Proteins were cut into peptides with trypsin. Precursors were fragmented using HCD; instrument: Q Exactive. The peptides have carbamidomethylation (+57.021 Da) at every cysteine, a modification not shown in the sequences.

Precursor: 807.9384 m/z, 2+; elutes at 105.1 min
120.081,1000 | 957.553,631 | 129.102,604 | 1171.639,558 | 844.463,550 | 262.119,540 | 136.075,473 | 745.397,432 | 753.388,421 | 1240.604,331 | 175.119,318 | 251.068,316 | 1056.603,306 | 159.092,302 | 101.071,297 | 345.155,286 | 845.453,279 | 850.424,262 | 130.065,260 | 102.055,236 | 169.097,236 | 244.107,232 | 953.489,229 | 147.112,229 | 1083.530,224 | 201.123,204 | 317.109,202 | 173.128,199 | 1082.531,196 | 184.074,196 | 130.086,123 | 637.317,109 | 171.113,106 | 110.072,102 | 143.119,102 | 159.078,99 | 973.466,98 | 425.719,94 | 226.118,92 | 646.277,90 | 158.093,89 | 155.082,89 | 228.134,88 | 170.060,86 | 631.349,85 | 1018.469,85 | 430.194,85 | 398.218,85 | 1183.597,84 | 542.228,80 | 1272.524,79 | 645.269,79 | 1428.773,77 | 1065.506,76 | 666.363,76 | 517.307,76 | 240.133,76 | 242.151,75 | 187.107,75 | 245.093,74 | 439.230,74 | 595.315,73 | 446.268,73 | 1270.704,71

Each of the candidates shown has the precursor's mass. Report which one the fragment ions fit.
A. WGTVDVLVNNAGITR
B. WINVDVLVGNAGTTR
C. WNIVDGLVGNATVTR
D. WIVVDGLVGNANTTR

A (WGTVDVLVNNAGITR). Matches among the b and y ions: 13 for A, 2 for B, 2 for C and 2 for D.

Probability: 0.90
Assignments: {"158.093": "y1-NH3", "159.092": "Imm-W", "175.119": "y1", "242.151": "int(AGI)", "244.107": "b2", "345.155": "b3", "446.268": "y4", "517.307": "y5", "631.349": "y6", "745.397": "y7", "753.388": "b7-H2O", "844.463": "y8", "957.553": "y9", "1056.603": "y10", "1171.639": "y11", "1270.704": "y12", "1428.773": "y14"}